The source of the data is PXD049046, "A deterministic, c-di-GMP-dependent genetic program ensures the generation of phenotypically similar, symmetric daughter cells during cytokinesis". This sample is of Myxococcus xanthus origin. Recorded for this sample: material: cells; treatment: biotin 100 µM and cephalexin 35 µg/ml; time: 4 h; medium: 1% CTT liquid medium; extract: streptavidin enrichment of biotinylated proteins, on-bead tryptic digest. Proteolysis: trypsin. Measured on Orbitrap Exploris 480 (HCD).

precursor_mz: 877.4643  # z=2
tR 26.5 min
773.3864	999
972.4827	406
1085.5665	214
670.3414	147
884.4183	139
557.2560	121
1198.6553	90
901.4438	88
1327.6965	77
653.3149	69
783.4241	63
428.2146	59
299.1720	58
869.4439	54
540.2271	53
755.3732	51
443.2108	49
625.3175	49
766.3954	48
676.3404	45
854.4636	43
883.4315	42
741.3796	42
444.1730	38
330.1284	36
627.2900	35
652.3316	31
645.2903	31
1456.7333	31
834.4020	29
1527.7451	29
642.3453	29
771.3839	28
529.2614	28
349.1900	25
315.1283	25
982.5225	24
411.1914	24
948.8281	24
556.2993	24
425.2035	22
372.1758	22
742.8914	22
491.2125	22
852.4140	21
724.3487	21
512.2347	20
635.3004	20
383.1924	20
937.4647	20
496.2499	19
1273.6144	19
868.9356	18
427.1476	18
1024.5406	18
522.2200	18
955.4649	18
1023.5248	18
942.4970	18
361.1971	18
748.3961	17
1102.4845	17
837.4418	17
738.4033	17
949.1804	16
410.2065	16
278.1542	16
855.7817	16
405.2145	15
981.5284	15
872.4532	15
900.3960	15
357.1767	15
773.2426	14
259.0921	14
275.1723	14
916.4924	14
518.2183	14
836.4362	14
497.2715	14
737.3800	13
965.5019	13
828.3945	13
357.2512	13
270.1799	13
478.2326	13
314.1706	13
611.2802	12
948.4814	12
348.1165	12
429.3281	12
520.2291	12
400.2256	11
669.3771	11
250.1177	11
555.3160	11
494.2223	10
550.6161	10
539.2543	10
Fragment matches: 278.1542 -> y2 | 299.1720 -> b3 | 315.1283 -> internal NAE | 330.1284 -> internal AEE | 349.1900 -> y3 | 372.1758 -> internal EEL | 410.2065 -> b4-H2O | 411.1914 -> b4-NH3 | 428.2146 -> b4 | 443.2108 -> internal AEEL | 444.1730 -> internal NAEE | 529.2614 -> a5 | 540.2271 -> b5-NH3 | 557.2560 -> b5 | 642.3453 -> a6 | 652.3316 -> b6-H2O | 653.3149 -> b6-NH3 | 670.3414 -> b6 | 755.3732 -> y7-NH3 | 766.3954 -> b7-NH3 | 783.4241 -> b7 | 837.4418 -> b8-NH3 | 854.4636 -> b8 | 883.4315 -> y8-NH3 | 965.5019 -> b9-NH3 | 982.5225 -> b9
Likeliest peptide: LNAEELIAQPPTQAMK
Confidence in the match: 98%
Chemical formula: C76H128N20O25S; Calculated monoisotopic mass: 1752.9080 Da; Explained intensity: 26%; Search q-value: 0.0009; Protein's organism: Myxococcus xanthus; Precursor neutral mass: 1752.914 Da; Residues whose order the peaks leave open: L1-A3, P10-Q13, M15-K16